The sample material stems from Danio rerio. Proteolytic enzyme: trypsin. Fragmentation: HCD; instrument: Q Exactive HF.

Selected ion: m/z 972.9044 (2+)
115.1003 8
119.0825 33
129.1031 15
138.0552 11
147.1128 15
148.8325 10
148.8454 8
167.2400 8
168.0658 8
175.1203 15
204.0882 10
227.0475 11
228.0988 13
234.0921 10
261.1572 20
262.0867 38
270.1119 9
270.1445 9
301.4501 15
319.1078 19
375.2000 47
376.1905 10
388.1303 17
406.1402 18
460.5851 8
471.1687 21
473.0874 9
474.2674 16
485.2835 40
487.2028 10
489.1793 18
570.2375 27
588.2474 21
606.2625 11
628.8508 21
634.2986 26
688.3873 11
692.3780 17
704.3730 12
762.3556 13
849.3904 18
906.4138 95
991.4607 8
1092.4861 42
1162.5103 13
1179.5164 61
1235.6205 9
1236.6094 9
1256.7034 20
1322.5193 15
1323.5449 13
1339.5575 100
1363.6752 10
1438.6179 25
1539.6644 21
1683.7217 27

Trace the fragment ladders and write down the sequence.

A neutral mass of 1943.794 Da follows from the precursor at m/z 972.9044 with charge 2+.

Series: y; read from: C-terminus; start: water plus a proton (19.018):
y1 147.1128: +128.0950 = K
y2 261.1572: +114.0444 = N
y3 375.2000: +114.0428 = N
y4 474.2674: +99.0674 = V
y5 634.2986: +160.0312 = C(+57.02)
y6 762.3556: +128.0570 = Q
y7 849.3904: +87.0348 = S
y8 906.4138: +57.0234 = G
y9 1092.4861: +186.0723 = W
y10 1179.5164: +87.0303 = S
y11 1339.5575: +160.0411 = C(+57.02)
y12 1438.6179: +99.0604 = V
y13 1539.6644: +101.0465 = T
y15 1683.7217: +144.0573 = maybe G + S; order not shown
The gap from the last y ion to the whole peptide (MH+) is 261.08, which corresponds to maybe C(+57.02) + T, or M(+15.99) + N; order not shown

b ladder, starting at 1.007 for a proton, read from the N-terminus:
b2 262.0867: +261.0794 = maybe C(+57.02) + T, or M(+15.99) + N; order not shown
b3 319.1078: +57.0211 = G
b4 406.1402: +87.0324 = S
b6 606.2625: +200.1223 = maybe L/I + S, or T + V; order not shown

Reading, N- to C-terminus: <261.0794>GSTVC[Carbamidomethyl]SWGSQC[Carbamidomethyl]VNNK (unresolved stretches are given as masses).

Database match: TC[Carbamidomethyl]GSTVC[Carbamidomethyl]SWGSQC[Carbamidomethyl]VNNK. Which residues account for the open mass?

261.0794 = TC[Carbamidomethyl] (calculated 261.078)
The whole peptide comes to 1943.792 Da, against 1943.794 measured.

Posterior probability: 99%
Ions assigned:
| m/z | ion |
|---|---|
| 1339.56 | y11 |
| 906.41 | y8 |
| 1179.52 | y10 |
| 375.20 | y3 |
| 1092.49 | y9 |
| 262.09 | b2 |
| 1683.72 | y15 |
| 634.30 | y5 |
| 1438.62 | y12 |
| 1539.66 | y13 |
| 588.25 | b6-H2O |
| 261.16 | y2 |
| 319.11 | b3 |
| 406.14 | b4 |
| 489.18 | b5-H2O |
| 849.39 | y7 |
| 388.13 | b4-H2O |
| 474.27 | y4 |
| 1322.52 | y11-NH3 |
| 129.10 | y1-H2O |
| 147.11 | y1 |
| 762.36 | y6 |
| 1162.51 | y10-NH3 |
| 606.26 | b6 |
| 234.09 | a2 |